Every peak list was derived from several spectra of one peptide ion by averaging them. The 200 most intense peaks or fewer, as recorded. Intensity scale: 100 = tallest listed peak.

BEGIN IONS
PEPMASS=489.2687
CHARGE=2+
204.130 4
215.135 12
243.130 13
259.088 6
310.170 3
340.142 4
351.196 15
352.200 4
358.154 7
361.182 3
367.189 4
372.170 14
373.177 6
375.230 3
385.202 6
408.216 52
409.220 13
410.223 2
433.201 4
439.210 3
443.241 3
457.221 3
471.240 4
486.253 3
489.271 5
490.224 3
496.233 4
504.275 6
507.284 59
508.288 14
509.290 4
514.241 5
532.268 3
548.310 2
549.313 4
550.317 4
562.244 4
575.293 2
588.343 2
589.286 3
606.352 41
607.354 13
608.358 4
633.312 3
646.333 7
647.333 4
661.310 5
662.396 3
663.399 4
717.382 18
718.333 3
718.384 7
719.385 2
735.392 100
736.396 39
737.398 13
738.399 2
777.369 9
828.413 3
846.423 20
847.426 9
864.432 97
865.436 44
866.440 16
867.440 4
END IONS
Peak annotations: {"735.392": "y7+", "864.432": "y8+", "507.284": "y5+", "408.216": "y4+", "865.436": "y8+ isotope", "606.352": "y6+", "736.396": "y7+ isotope", "846.423": "y8-H2O+", "717.382": "y7-H2O+", "866.440": "y8+ 2nd isotope", "351.196": "y3+", "372.170": "b3+", "508.288": "y5+ isotope", "737.398": "y7+ 2nd isotope", "607.354": "y6+ isotope", "243.130": "b2+", "409.220": "y4+ isotope", "215.135": "a2+", "847.426": "y8-H2O+ isotope", "358.154": "int(EEV)", "718.384": "y7-H2O+ isotope", "385.202": "int(EVVG)", "373.177": "b3+ isotope", "259.088": "int(EE)", "509.290": "y5+ 2nd isotope", "608.358": "y6+ 2nd isotope", "204.130": "y2+", "867.440": "y8+ 3rd isotope", "340.142": "int(EEV-H2O)", "352.200": "y3+ isotope", "471.240": "b4+", "443.241": "a4+", "361.182": "int(VGFG)", "457.221": "int(EEVV)", "738.399": "y7+ 3rd isotope", "410.223": "y4+ 2nd isotope", "719.385": "y7-H2O+ 2nd isotope"}
Top hit: IEEVVGFGK, 99%
Calculated monoisotopic mass: 976.5229 Da
Intensity explained: 86%
Order not fixed by the main ion series: G8-K9

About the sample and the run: Organism: Zea mays. Fragmentation mode: CID.